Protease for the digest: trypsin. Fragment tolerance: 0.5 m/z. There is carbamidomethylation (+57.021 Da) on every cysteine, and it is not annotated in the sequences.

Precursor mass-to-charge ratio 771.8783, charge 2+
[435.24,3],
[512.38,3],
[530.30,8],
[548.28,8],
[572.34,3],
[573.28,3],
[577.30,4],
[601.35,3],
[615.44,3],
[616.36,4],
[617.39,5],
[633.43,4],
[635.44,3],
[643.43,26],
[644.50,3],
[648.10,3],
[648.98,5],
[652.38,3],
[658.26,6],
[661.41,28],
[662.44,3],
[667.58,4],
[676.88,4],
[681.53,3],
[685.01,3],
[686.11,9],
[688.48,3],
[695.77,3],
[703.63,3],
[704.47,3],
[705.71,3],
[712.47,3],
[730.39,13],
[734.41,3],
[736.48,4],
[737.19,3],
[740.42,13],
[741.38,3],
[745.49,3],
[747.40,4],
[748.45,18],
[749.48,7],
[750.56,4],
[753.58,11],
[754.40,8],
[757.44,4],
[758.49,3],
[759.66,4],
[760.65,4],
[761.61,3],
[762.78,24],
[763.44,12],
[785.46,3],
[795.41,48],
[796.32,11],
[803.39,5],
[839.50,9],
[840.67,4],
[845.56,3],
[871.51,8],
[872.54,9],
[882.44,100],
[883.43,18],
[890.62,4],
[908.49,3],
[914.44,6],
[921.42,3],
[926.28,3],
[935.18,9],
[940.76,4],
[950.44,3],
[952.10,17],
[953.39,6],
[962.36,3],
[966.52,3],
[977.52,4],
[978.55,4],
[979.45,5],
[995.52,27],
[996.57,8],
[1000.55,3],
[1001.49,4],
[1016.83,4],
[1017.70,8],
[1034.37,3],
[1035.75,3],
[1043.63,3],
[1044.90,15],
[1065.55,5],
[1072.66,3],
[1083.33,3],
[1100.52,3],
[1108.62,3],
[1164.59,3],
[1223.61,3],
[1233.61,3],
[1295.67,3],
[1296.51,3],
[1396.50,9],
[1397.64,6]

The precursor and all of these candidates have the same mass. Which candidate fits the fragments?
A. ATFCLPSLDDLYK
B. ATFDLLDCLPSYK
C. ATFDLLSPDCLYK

Choose C, ATFDLLSPDCLYK. Per candidate, the matched b and y ions number 7 for A, 11 for B and 14 for C.

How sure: confident, 99%
Matched peaks: 435.24 = b4, 530.30 = b5-H2O, 548.28 = b5, 633.43 = a6, 643.43 = b6-H2O, 644.50 = b6-H2O iso1, 661.41 = b6, 662.44 = b6 iso1, 686.11 = y11++, 730.39 = b7-H2O, 748.45 = b7, 749.48 = b7 iso1, 762.78 = precursor-H2O++, 795.41 = y6, 796.32 = y6 iso1, 845.56 = b8, 882.44 = y7, 883.43 = y7 iso1, 977.52 = y8-H2O, 995.52 = y8, 996.57 = y8 iso1, 1108.62 = y9, 1223.61 = y10, 1233.61 = b11